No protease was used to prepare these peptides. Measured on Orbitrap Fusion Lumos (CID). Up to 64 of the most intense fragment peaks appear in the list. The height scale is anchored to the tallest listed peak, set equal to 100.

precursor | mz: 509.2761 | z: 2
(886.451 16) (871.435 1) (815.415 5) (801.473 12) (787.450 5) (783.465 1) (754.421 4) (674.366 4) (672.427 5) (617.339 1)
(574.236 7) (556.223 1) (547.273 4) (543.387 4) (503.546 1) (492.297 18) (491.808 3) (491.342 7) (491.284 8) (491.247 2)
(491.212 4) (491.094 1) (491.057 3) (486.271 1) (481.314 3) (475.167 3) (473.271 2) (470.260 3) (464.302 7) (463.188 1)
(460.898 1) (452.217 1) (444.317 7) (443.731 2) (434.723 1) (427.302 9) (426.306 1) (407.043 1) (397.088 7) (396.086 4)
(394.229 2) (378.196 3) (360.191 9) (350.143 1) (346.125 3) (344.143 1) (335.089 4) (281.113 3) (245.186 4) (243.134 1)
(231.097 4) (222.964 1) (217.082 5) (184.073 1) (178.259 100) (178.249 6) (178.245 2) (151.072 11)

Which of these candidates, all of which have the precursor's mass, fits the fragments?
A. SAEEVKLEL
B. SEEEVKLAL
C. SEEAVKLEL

Answer: B (SEEEVKLAL). A count of matched b and y ions gives 2 for A, 11 for B and 6 for C.

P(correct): 0.99
Labelled peaks: 217.08 b2, 346.13 b3, 426.31 y4-H2O, 434.72 b8-H2O²⁺, 443.73 b8²⁺, 444.32 y4, 475.17 b4, 543.39 y5, 556.22 b5-H2O, 574.24 b5, 672.43 y6, 783.47 y7-H2O, 801.47 y7, 815.42 b7, 886.45 b8